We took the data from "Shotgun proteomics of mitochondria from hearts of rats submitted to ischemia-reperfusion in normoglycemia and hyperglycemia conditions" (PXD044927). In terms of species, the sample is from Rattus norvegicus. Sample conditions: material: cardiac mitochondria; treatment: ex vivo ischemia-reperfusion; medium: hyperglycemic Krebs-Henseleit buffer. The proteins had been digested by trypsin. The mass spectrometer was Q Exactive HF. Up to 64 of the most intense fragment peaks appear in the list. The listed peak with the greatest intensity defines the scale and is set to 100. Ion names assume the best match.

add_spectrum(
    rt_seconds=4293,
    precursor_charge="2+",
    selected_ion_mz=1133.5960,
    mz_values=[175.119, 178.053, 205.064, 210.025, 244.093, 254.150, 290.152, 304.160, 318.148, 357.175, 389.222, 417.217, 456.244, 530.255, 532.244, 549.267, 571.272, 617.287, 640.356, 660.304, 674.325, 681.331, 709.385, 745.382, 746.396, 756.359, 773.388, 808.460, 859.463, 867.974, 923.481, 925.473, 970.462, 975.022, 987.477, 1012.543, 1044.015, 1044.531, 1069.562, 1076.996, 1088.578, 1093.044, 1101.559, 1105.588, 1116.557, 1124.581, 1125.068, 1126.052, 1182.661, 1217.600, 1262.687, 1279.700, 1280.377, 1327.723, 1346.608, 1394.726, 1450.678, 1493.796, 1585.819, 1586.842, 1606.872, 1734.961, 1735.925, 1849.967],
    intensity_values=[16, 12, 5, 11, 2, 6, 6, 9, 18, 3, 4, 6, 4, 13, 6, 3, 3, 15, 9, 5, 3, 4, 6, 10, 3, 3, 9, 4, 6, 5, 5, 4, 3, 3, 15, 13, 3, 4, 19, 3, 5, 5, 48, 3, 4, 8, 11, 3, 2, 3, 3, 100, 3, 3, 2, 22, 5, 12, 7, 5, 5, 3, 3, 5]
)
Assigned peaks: 175.119 y1 +R, 304.160 y2 +E, 530.255 y4 +PE, 617.287 y5 +S, 745.382 y6 +K, 1012.543 y9 +PGI, 1069.562 y10 +G, 1279.700 y12 +PL, 640.356 y12++, 1394.726 y13 +D, 1493.796 y14 +V, 1606.872 y15 +L, 867.974 y16++ +Q, 1849.967 y17 +D, 975.022 y18++ +V, 205.064 b2 +M[Oxidation]G, 318.148 b3 +L, 417.217 b4 +V, 532.244 b5 +D, 660.304 b6 +Q, 773.388 b7 +L, 987.477 b9 +VD, 1262.687 y12-NH3, 859.463 y16-NH3++, 254.150 b3-CH4SO, 709.385 b7-CH4SO, 756.359 b7-NH3, 808.460 b8-CH4SO, 923.481 b9-CH4SO, 970.462 b9-NH3, 290.152 a3, 389.222 a4, 1124.581 precursor-H2O++, 1125.068 precursor-NH3++, 244.093 int. DQ, 357.175 int. DQL, 456.244 int. LVDQ
Possible sequences:
  M[Oxidation]GLVDQLVDPLGPGIKSPEER - 99%
Formula: C98H164N26O33S; Precursor mass error: +4.4 ppm; Matched intensity: 72%; Bonds covered: 15 of 20; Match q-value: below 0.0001; From protein: Trifunctional enzyme subunit alpha, mitochondrial (Hadha, Q64428); Position in protein: 215-235; Measured neutral mass: 2265.177 Da; Order taken from the database: M1-G2, P10-L11, P13-I15, P18-E19